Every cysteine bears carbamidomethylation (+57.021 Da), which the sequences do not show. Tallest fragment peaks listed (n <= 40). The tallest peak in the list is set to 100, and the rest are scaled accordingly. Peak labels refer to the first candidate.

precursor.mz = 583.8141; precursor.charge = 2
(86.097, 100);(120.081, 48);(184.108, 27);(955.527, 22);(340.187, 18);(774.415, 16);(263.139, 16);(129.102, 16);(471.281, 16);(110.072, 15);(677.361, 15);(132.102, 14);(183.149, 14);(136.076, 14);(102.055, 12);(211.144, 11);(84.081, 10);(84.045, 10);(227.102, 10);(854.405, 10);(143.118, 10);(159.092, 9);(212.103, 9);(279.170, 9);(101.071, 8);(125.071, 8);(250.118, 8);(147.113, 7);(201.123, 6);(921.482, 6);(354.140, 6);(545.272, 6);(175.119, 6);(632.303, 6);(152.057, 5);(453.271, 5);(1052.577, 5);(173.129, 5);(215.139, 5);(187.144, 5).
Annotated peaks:
immonium L/I 86.097
immonium F 120.081
a2 184.108
y8 955.527
immonium H 110.072
internal PLLSHE 677.361
y1 132.102
internal PL-CO 183.149
immonium E 102.055
internal PL 211.144
immonium E-H2O 84.045
b2 212.103
y2 279.170
internal LS 201.123
internal SHE 354.140
y4 545.272
y5 632.303
y9 1052.577
internal LS-CO 173.129
ID: NPPLLSHEFL
Estimated probability: 99%
Also possible: -
PTMs: none
Backbone bonds with an ion: 6 of 9
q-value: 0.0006
From protein: Translocating chain-associated membrane protein 1 (Tram1, Q91V04)
Protein positions: 10-19
Protein's organism: Mus musculus
Neutral mass: 1165.614 Da
Residues whose order the peaks leave open: P3-L5, H7-E8

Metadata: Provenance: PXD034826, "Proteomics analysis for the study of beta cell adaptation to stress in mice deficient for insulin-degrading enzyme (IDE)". The sample is from Mus musculus. Sample conditions: strain: NOD; material: pancreatic islets. The digesting enzyme was trypsin. Spectra were acquired on timsTOF. Fragment peaks have been charge-reduced to 1+ wherever their charge could be determined.